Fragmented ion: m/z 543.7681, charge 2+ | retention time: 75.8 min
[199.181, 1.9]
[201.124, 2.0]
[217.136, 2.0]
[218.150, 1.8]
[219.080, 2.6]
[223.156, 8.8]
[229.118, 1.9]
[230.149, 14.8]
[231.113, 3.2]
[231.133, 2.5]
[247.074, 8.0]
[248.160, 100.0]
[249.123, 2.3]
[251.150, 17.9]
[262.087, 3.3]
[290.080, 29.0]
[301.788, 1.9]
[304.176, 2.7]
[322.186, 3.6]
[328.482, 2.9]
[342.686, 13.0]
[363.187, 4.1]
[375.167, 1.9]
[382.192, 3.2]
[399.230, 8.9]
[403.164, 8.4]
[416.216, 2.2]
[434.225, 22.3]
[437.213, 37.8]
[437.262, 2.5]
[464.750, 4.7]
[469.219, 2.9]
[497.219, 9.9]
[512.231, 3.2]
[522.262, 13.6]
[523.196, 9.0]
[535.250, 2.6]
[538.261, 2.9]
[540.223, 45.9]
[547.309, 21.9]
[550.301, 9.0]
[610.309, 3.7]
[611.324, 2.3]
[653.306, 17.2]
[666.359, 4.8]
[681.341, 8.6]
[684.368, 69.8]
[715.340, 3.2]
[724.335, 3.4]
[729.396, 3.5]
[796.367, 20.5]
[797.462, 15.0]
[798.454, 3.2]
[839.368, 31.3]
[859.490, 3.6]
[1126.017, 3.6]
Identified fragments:
248.160,y2
363.187,y3
434.225,y4
547.309,y5
684.368,y6
342.686,y6(2+)
399.230,y7(2+)
464.750,y8(2+)
290.080,b2
403.164,b3
540.223,b4
653.306,b5
839.368,b7
230.149,y2-18
231.133,y2-17
416.216,y4-18
666.359,y6-18
262.087,a2
375.167,a3
512.231,a4
535.250,prec-17(2+)
223.156,int. IH-28
251.150,int. IH
322.186,int. HIA
382.192,int. MIH
437.213,int. HIAD
Putative peptide: (carb)-DMIHIADTK, probability 0.99
Modified residues: carbamylation on the N-terminus
Molecular formula: C45H75N13O16S
Theoretical neutral mass: 1085.5175 Da
Precursor mass error: +3.8 ppm
Explained intensity: 76%
Backbone bonds with an ion: 7 of 8
Protein: Eukaryotic translation initiation factor 3 subunit L (EIF3L, Q9Y262)
Precursor neutral mass: 1085.522 Da

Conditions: Source organism: Homo sapiens. Sample details: run type: fraction series; material: cell lysate tryptic digest; method: 2D SCX-RP UHPLC-MS/MS, long gradients; fraction: SCX 10 mM salt step. Proteins were cut into peptides with trypsin. Peptide fragmentation: HCD.